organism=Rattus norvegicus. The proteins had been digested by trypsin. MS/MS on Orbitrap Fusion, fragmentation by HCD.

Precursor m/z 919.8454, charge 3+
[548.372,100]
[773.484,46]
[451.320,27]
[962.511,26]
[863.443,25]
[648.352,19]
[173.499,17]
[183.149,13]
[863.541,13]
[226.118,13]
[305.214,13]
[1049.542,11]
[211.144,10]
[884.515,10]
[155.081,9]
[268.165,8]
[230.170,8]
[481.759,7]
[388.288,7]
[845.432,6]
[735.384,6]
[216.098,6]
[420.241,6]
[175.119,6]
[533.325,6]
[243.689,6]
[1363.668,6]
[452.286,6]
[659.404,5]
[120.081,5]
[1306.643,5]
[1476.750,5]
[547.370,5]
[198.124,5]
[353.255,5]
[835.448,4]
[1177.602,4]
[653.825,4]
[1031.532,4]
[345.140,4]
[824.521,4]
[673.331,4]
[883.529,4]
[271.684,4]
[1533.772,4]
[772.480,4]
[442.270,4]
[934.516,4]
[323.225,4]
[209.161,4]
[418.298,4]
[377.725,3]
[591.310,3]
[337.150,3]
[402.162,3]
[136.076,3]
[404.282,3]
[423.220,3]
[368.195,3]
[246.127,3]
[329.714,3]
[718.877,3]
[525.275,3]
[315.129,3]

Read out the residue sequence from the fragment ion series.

A neutral mass of 2756.514 Da follows from the precursor at m/z 919.8454 with charge 3+.

We read the y series from the C-terminus, starting from water plus a proton (19.018):
y1 451.320: +432.302 = K(+304.21)
y2 548.372: +97.052 = P
y4 773.484: +225.112 = a mass that would fit P + Q
Remainder from the last y ion to MH+: 1984.04 = a gap that this step does not resolve

For the b series, read from the N-terminus and start from a proton (1.007):
b1 420.241: +419.234 = D with the terminal +304.21
b2 533.325: +113.084 = L/I
b3 648.352: +115.027 = D
b4 735.384: +87.032 = S
b5 863.443: +128.059 = Q
b6 962.511: +99.068 = V
b7 1049.542: +87.031 = S
b8 1177.602: +128.060 = Q
b9 1306.643: +129.041 = E
b10 1363.668: +57.025 = G
b11 1476.750: +113.082 = L/I
b12 1533.772: +57.022 = G

Given the precursor mass, the b ion at 1533.772 and the y ion at 773.484 break bonds that are 451.27 apart: a gap that this step does not resolve

The steps fix (+304.21)-DLDSQVSQEGLG(451.27 Da)(225.112 Da)PK(+304.21), where a mass stands for residues that they leave open. Each L may be isoleucine.

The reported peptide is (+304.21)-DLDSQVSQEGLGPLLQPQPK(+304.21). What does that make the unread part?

451.27: PLLQ, 451.279 by calculation
225.112: PQ, 225.111 by calculation
Its calculated mass is 2756.521 Da, and the precursor gives 2756.514.

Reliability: 0.99
Peaks accounted for:
int(GP) 155.081
int(PL-CO) 183.149
int(QP-CO) 198.124
int(PL) 211.144
int(SQ) 216.098
int(QP) 226.118
int(LGP) 268.165
intact tag 305.214
int(QEG) 315.129
int(SQE) 345.140
int(SQEG) 402.162
b1 420.241
y1 451.320
int(PLLQ) 452.286
b2 533.325
y2 548.372
b3 648.352
y3-NH3 659.404
b4 735.384
y4 773.484
a5 835.448
b5-H2O 845.432
b5 863.443
y5-NH3 884.515
a6 934.516
b6 962.511
b7-H2O 1031.532
b7 1049.542
b8 1177.602
b9 1306.643
b10 1363.668
b11 1476.750
b12 1533.772